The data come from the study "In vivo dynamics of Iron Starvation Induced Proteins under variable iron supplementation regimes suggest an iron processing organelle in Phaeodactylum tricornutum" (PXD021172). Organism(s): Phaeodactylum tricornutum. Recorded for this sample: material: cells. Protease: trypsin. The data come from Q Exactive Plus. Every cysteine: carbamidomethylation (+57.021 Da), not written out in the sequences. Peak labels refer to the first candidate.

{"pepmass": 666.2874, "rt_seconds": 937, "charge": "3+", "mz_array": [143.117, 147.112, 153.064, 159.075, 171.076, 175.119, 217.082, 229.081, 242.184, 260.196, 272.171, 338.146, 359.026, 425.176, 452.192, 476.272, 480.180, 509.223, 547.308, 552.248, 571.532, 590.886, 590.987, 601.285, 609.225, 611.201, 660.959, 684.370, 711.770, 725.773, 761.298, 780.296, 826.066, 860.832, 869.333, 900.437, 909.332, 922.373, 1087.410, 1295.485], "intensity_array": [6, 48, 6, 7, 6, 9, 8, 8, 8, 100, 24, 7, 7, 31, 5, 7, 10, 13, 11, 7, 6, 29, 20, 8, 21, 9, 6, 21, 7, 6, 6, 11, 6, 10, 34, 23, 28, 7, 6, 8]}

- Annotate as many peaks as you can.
  147.112,y1
217.082,int. ES
229.081,b2
242.184,y2-H2O
260.196,y2
338.146,int. EHA
425.176,int. SEHA
452.192,a4
476.272,y4
480.180,b4
547.308,y5
552.248,y15^3
609.225,b5
684.370,y6
725.773,b13^2
761.298,b14^2
780.296,b7
860.832,b16-NH3^2
869.333,b16^2
900.437,y8
909.332,b8
1295.485,b12-H2O

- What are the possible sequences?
  [Acetyl]-ADNHENGESTSEHATDLK (confidence 99%)